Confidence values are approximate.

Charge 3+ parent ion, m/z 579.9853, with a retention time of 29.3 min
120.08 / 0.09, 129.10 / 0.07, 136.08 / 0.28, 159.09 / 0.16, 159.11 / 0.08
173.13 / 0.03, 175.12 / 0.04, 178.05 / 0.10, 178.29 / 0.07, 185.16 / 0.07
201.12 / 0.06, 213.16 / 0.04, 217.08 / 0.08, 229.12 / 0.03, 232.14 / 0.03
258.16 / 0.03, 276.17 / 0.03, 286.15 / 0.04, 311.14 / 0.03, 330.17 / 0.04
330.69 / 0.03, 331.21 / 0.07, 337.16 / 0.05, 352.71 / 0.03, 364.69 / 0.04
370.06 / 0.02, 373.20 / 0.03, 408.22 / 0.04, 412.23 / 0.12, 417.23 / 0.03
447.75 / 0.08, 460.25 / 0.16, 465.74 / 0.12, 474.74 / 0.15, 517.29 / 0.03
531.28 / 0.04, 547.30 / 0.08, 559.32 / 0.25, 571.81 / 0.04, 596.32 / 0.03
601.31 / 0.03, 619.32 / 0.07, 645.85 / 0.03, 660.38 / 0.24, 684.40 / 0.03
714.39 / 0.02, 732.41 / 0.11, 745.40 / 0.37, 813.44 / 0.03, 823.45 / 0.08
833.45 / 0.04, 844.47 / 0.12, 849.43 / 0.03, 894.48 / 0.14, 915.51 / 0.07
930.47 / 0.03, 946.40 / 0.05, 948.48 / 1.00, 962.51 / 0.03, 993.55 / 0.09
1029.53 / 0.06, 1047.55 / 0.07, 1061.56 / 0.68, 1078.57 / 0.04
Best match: GHAAPILYAVWVEVGR
Estimated probability: 0.99
Calculated monoisotopic mass: 1736.9362 Da; Precursor mass error: -1.2 ppm; Matched intensity: 43%; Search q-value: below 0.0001; From protein: Transketolase-like protein 2 (Tktl2, Q9D4D4); Residues: 78-93; Observed mass: 1736.934 Da
What each peak is:
| m/z | ion |
|---|---|
| 136.08 | Imm-Y |
| 159.09 | Imm-W |
| 175.12 | y1 |
| 201.12 | int. VE-CO |
| 229.12 | int. VE |
| 232.14 | y2 |
| 258.16 | int. VW-CO |
| 286.15 | int. VW |
| 330.69 | b7++ |
| 331.21 | y3 |
| 337.16 | b4 |
| 364.69 | y6-NH3++ |
| 373.20 | y6++ |
| 412.23 | b8++ |
| 447.75 | b9++ |
| 460.25 | y4 |
| 547.30 | b6 |
| 559.32 | y5 |
| 660.38 | b7 |
| 745.40 | y6 |
| 823.45 | b8 |
| 844.47 | y7 |
| 894.48 | b9 |
| 915.51 | y8 |
| 993.55 | b10 |
| 1078.57 | y9 |

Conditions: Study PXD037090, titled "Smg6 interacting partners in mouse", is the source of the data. The biological material was derived from Mus musculus. Recorded for this sample: material: chromatoid body from testis; genotype: control (Smg6 floxed, Ngn3-Cre negative); extract: DDX4 immunoprecipitation (chromatoid body isolation). Cleavage enzyme: trypsin. Instrument = LTQ Orbitrap Elite; fragmentation = HCD.